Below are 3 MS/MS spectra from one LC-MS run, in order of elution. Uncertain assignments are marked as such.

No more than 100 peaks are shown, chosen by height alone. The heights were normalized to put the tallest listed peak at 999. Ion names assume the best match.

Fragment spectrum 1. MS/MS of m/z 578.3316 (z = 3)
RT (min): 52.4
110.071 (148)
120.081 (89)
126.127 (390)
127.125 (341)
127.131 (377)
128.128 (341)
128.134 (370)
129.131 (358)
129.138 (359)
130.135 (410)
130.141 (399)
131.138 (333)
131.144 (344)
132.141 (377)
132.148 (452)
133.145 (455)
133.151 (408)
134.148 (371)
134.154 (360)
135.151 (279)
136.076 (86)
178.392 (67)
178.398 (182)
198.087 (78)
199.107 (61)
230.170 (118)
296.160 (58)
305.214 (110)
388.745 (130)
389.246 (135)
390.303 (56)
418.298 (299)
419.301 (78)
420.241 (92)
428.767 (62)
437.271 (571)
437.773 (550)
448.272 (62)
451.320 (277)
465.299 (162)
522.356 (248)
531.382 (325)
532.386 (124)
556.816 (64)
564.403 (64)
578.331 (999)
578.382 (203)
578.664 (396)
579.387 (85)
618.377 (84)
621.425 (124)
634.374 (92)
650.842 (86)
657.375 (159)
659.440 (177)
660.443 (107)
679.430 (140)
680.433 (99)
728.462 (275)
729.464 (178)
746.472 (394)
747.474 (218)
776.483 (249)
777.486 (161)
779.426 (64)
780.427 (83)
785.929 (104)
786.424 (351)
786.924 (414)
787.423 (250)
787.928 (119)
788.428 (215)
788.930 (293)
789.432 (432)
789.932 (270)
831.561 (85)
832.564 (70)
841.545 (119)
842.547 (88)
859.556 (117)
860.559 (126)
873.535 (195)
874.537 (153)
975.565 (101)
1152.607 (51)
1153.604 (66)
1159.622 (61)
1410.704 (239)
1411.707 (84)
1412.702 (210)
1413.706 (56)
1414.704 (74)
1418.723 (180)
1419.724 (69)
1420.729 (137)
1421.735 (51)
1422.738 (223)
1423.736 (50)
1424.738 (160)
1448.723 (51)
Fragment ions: none made
Rank 1: no peptide assigned

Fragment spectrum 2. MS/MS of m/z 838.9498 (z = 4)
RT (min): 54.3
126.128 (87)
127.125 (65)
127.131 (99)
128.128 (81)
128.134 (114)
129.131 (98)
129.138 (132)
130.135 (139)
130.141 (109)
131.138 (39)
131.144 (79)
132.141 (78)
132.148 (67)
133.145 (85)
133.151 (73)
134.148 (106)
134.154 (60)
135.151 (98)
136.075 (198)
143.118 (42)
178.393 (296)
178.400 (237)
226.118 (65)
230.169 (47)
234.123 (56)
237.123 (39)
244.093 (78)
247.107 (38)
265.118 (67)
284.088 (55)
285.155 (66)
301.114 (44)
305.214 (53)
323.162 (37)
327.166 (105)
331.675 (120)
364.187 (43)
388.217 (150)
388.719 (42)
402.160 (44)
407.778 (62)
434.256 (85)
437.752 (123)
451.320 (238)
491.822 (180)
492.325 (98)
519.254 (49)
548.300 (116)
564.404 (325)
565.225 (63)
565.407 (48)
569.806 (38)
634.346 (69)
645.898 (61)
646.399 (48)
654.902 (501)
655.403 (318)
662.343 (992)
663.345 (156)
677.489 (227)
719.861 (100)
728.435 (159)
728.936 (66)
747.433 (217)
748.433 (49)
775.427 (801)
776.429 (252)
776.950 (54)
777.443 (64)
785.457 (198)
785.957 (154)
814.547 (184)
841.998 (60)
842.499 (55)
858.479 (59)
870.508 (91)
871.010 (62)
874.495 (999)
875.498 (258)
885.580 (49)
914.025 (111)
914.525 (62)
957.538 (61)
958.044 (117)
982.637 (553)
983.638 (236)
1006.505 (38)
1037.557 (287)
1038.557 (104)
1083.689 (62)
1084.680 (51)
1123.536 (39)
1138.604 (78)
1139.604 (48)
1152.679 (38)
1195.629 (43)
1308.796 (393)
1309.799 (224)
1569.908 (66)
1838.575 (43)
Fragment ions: 451.320 y1, 564.404 y2, 677.489 y3, 814.547 y4, 407.778 y4^2+, 885.580 y5, 982.637 y6, 491.822 y6^2+, 1083.689 y7, 1308.796 y9, 654.902 y9^2+, 728.435 y10^2+, 1569.908 y11, 785.457 y11^2+, 841.998 y12^2+, 870.508 y13^2+, 914.025 y14^2+, 957.538 y15^2+, 434.256 b1, 548.300 b2, 662.343 b3, 775.427 b4, 874.495 b5, 1037.557 b6, 1138.604 b7, 1195.629 b8, 645.898 y9-18^2+, 776.950 y11-17^2+, 634.346 a3, 747.433 a4, 226.118 internal-PQ, 237.123 internal-YT-28, 244.093 internal-NE, 247.107 internal-YT-18, 265.118 internal-YT, 285.155 internal-GIN, 301.114 internal-GNE, 327.166 internal-PQT, 364.187 internal-VYT, 402.160 internal-TGNE, 136.075 immonium Y, 305.214 cleaved tag, 126.128 tag reporter, 127.125 tag reporter, 127.131 tag reporter, 128.128 tag reporter, 128.134 tag reporter, 129.131 tag reporter, 129.138 tag reporter, 130.135 tag reporter, 130.141 tag reporter, 131.138 tag reporter, 131.144 tag reporter, 132.141 tag reporter, 132.148 tag reporter, 133.145 tag reporter, 133.151 tag reporter, 134.148 tag reporter, 134.154 tag reporter, 135.151 tag reporter, 492.325 y6^2+ iso1, 565.407 y2 iso1, 646.399 y9-18^2+ iso1, 655.403 y9^2+ iso1, 663.345 b3 iso1, 728.936 y10^2+ iso1, 748.433 a4 iso1, 776.429 b4 iso1, 785.957 y11^2+ iso1, 842.499 y12^2+ iso1, 871.010 y13^2+ iso1, 875.498 b5 iso1, 914.525 y14^2+ iso1, 958.044 y15^2+ iso1, 983.638 y6 iso1, 1038.557 b6 iso1, 1139.604 b7 iso1, 1309.799 y9 iso1
Rank 1: [TMTpro]-ENNIVYTGNESSGINFPQTPAHLLK[TMTpro] at M+1
Probability correct: 0.98
Lower-ranked matches: -
Mods: a TMTpro tag on the N-terminus and a TMTpro tag on K25
Formula: C137[13C]14H237N35[15N]4O46
Intensity explained: 87%
Backbone bonds with an ion: 22 of 24
Order taken from the database: N9-E10, P17-Q18

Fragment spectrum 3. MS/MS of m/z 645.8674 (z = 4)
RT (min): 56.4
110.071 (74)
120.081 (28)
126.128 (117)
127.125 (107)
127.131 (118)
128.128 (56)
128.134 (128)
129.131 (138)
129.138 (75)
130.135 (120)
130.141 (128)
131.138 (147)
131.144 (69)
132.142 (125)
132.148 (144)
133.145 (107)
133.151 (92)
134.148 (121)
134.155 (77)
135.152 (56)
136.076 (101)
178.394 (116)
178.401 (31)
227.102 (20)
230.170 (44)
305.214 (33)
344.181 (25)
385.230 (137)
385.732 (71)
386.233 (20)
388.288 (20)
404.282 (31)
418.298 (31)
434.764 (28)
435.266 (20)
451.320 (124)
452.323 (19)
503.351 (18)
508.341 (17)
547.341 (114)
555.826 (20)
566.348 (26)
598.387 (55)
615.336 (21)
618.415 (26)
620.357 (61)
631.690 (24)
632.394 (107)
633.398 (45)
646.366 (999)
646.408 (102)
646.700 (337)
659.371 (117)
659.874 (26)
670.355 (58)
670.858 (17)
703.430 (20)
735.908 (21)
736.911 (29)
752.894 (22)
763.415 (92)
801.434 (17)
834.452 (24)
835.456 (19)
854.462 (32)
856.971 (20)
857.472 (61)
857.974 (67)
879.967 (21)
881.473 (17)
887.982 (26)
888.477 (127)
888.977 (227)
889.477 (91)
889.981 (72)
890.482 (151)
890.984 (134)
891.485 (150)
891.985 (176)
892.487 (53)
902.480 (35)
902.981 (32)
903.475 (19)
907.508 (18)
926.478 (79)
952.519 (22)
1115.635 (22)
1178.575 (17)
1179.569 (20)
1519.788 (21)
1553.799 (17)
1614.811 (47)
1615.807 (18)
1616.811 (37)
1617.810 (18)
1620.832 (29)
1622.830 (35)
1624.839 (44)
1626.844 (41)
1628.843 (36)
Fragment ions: none made
Rank 1: no confident match

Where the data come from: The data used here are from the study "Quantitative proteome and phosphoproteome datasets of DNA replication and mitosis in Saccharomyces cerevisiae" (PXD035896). The sample was obtained from Saccharomyces cerevisiae. Sample conditions: strain: W303; material: cells; genotype: wild type; medium: YEPD (yeast extract, peptone, glucose); method: TMT isobaric labelling. The digest was prepared with trypsin. The experiment used HCD for fragmentation.